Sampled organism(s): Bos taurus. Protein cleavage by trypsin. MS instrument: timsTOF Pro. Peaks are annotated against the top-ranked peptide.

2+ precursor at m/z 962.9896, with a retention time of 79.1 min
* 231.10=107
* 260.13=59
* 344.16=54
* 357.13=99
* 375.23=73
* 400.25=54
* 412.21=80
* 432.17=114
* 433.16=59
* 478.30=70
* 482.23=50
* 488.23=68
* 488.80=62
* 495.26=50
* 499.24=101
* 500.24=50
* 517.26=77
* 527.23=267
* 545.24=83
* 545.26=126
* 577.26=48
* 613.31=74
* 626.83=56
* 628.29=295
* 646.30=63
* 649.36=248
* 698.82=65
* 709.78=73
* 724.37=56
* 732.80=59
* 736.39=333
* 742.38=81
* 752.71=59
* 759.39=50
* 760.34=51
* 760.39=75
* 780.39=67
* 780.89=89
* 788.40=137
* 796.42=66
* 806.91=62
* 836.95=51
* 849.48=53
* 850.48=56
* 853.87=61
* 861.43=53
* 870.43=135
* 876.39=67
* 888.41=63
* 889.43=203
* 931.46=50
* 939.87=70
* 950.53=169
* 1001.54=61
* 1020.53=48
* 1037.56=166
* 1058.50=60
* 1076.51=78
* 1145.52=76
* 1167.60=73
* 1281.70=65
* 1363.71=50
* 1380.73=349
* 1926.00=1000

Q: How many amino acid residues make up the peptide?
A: Peptide length = 19 residues.

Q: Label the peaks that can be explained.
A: 478.30 = y4; 649.36 = y6; 736.39 = y7; 849.48 = y8; 950.53 = y9; 1037.56 = y10; 1380.73 = y13; 432.17 = b5; 545.26 = b6; 646.30 = b7; 759.39 = b8; 888.41 = b9; 1076.51 = b11; 1020.53 = y10-NH3; 1363.71 = y13-NH3; 357.13 = b4-H2O; 628.29 = b7-H2O; 870.43 = b9-H2O; 1058.50 = b11-H2O; 850.48 = y8 iso1

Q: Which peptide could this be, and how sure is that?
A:
  SETGGITLESTLSGNAFLK (99%)

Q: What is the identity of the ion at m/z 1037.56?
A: m/z 1037.56 is due to y10, that is, the last 10 residues (STLSGNAFLK), charge 1+.